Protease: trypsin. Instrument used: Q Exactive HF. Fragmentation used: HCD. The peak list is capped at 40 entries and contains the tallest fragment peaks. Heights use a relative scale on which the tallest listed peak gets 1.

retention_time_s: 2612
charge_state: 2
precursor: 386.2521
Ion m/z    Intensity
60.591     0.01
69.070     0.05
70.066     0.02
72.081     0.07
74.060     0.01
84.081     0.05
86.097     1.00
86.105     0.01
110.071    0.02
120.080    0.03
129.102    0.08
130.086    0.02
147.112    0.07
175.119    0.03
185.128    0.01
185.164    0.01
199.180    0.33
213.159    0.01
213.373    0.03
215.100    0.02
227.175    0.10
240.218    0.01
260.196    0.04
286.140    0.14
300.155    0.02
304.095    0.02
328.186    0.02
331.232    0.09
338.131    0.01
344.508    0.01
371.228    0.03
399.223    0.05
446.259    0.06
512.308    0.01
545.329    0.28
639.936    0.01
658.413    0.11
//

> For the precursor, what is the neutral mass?
By the relation M = (m/z − 1.00728) × 2, M is 770.490 Da.

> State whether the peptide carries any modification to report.
No, there is none to report.

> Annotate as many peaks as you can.
147.112 y1; 260.196 y2; 331.232 y3; 446.259 y4; 545.329 y5; 658.413 y6; 227.175 b2; 512.308 b5; 129.102 y1-H2O; 130.086 y1-NH3; 199.180 a2; 185.128 internal AL; 185.164 internal LV-CO; 213.159 internal LV; 215.100 internal VD; 286.140 internal VDA; 300.155 internal DAL; 328.186 internal LVD; 399.223 internal LVDA; 72.081 imm(V); 84.081 imm(K-NH3); 86.097 imm(L/I)

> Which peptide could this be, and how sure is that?
  ILVDALK 95%

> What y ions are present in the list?
y1, y2, y3, y4, y5 and y6.